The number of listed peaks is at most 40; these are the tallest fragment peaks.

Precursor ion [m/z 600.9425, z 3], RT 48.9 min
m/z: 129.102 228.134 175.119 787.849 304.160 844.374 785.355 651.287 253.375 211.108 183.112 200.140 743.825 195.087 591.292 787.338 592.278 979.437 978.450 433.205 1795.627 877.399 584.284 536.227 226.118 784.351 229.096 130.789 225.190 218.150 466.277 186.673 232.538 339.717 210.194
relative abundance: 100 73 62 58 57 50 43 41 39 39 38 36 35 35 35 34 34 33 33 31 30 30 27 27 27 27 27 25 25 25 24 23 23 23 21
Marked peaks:
- y1, 175.119
- GH internal, 195.087
- a2, 200.140
- b2-NH3, 211.108
- b2, 228.134
- y2, 304.160
- y3, 433.205
- y12++, 651.287
- y14++, 743.825
- y15++, 787.338
- y16++, 844.374
- y8, 877.399
- y9, 978.450
Sequences that fit:
1. LNSGQEGHTSNSGVEER - 99%
Theoretical neutral mass: 1799.8034 Da
Error: +1.2 ppm
Backbone bonds with an ion: 9 of 16
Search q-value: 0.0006
Measured neutral mass: 1799.806 Da

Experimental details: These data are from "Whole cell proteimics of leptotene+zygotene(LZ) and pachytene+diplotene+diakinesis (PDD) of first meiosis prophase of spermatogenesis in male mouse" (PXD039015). Organism: Mus musculus. Proteolysis: trypsin. Instrument: Q Exactive Plus, HCD.